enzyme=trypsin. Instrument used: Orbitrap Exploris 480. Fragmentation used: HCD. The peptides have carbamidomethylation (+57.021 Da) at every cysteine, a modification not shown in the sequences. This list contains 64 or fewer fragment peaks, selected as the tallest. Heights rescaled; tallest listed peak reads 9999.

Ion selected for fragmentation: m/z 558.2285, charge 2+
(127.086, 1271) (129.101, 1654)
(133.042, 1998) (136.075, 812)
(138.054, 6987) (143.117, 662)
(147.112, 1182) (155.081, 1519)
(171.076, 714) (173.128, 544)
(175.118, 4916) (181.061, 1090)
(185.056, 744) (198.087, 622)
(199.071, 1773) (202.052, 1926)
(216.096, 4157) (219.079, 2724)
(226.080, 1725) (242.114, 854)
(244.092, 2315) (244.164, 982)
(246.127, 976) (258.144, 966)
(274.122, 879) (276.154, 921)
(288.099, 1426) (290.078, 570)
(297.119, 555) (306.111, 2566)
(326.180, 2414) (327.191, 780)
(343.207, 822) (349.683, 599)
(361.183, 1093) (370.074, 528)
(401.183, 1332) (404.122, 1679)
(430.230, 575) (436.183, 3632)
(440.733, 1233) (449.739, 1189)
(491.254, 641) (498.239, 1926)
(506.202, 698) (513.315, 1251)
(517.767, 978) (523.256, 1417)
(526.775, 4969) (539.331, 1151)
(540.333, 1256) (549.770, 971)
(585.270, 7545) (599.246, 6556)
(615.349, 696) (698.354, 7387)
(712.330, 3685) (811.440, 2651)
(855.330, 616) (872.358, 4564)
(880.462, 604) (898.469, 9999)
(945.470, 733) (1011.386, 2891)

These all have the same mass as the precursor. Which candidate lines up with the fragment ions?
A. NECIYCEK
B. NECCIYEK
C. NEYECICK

(A)

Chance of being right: 99%
Marked peaks:
129.101 y1-18
133.042 immonium C(cam)
136.075 immonium Y
147.112 y1
216.096 a2
226.080 b2-18
244.092 b2
258.144 y2-18
276.154 y2
404.122 b3
436.183 y3
599.246 y4
712.330 y5
855.330 y6-17
872.358 y6